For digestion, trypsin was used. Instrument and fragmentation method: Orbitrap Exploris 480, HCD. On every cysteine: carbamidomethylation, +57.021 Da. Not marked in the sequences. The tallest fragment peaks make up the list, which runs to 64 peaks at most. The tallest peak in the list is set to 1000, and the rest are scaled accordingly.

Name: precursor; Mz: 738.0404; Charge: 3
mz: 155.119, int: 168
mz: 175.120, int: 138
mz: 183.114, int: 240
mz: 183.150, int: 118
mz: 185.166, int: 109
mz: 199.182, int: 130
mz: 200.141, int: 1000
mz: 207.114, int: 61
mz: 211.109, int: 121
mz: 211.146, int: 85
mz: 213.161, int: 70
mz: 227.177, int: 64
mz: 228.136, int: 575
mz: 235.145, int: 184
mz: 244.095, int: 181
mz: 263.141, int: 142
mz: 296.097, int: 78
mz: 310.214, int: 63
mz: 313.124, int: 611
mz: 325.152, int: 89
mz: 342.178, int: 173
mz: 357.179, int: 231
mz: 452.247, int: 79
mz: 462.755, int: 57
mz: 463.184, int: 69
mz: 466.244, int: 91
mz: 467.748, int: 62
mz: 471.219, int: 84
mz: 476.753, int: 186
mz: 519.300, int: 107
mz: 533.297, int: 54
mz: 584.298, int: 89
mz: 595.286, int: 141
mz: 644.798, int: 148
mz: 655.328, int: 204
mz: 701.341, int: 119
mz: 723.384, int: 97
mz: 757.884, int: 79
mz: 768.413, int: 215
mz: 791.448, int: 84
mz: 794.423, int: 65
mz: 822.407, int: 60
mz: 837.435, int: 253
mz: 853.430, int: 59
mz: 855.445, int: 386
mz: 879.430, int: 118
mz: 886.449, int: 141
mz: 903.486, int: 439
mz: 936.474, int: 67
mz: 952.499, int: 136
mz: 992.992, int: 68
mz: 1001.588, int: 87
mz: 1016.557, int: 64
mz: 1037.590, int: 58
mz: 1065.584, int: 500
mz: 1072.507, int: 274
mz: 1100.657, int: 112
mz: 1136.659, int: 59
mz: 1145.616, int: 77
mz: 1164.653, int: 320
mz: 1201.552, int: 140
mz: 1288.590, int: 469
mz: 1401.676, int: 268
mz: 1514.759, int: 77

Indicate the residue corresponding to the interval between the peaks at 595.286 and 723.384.
Gap: 128.098 | Match: lysine (K) | Residue mass: 128.095

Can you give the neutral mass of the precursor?
Neutral mass: 2211.099 Da; formula: (m/z − 1.00728) × 3.

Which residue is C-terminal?
It is arginine (R).

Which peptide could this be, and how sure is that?
NLNLNELLSEGEYKEQYR
Estimated confidence: 99%

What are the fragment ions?
y1 at 175.120; y3 at 466.244; y4 at 595.286; y5 at 723.384; y6 at 886.449; y8 at 1072.507; y9 at 1201.552; y10 at 1288.590; y10^2 at 644.798; y11 at 1401.676; y11^2 at 701.341; y12 at 1514.759; y12^2 at 757.884; y13^2 at 822.407; y14^2 at 879.430; y16^2 at 992.992; b2 at 228.136; b3 at 342.178; b2-NH3 at 211.109; b3-NH3 at 325.152; a2 at 200.141; internal LL-CO at 199.182; internal LL at 227.177; internal NE at 244.095; internal LNE at 357.179

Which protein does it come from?
Phosphomevalonate kinase (692835, A0A8R2GBA3), residues 62 to 79 (not unique: other genes encoding it, 1).